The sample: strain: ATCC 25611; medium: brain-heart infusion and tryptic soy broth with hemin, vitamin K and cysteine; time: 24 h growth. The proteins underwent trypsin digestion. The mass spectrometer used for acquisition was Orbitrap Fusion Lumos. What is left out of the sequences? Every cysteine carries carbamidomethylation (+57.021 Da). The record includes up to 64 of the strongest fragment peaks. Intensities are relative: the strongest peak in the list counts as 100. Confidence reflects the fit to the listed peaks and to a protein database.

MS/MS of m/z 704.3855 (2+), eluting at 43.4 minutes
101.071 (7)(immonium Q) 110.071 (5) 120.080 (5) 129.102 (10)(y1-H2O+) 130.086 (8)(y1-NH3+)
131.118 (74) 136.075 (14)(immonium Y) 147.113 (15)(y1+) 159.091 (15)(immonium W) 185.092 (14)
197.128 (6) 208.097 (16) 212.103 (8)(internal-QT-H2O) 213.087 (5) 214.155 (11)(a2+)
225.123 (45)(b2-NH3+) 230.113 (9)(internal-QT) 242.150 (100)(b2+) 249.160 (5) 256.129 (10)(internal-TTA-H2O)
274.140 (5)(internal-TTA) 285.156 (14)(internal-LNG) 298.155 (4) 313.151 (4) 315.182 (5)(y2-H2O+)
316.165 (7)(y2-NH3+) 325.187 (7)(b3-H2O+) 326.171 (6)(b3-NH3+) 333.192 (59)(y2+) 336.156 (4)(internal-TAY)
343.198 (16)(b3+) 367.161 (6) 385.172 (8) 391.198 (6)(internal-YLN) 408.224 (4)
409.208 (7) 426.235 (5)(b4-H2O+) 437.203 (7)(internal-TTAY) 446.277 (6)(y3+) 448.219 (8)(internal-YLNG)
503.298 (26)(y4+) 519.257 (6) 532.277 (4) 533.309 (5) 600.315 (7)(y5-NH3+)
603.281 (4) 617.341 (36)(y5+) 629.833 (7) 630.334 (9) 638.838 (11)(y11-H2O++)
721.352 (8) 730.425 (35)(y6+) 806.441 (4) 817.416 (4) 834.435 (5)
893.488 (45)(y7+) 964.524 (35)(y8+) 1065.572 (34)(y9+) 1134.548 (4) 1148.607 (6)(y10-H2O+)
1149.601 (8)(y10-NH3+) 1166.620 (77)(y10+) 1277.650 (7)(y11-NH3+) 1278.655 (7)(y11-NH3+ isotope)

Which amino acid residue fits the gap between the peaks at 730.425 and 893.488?
For a gap of 163.063, the match is tyrosine (Y), with residue mass 163.063.

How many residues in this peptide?
12 residues in total.

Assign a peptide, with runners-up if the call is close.
* LQTTAYLNGIWK [firm]

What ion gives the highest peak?
What appears at m/z 242.150 is b2+, namely the first 2 residues (LQ), charge 1+.

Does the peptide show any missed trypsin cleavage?
Count: 0.

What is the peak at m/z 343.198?
The peak at m/z 343.198 comes from b3+, that is, the first 3 residues (LQT), charge 1+.

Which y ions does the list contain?
y1, y2, y3, y4, y5, y6, y7, y8, y9 and y10.